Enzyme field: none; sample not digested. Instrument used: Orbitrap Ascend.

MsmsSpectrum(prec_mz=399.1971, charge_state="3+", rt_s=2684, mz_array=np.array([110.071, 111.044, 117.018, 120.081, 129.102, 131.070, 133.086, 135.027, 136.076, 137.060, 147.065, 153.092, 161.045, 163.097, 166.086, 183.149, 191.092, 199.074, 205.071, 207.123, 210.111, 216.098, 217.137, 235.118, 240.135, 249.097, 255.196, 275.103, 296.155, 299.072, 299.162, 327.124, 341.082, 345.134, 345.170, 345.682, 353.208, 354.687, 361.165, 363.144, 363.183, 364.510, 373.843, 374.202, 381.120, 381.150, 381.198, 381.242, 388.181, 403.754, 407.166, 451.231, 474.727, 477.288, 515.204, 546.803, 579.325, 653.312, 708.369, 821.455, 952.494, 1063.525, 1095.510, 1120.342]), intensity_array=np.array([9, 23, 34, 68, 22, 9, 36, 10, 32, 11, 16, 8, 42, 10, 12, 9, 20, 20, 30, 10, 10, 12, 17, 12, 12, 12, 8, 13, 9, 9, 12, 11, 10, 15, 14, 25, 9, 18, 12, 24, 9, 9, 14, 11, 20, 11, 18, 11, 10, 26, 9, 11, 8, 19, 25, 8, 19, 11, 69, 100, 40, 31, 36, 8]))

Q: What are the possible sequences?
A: NEMIEKREF [firm, 99%]

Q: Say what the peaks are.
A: {"imm. F": 120.08, "y1": 166.09, "a2": 216.10, "y5-H2O++": 345.68, "y5++": 354.69, "y3": 451.23, "y4": 579.33, "y5": 708.37, "y6": 821.46, "y7": 952.49, "y8-H2O": 1063.53}

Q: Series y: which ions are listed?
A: y1, y3, y4, y5, y6 and y7.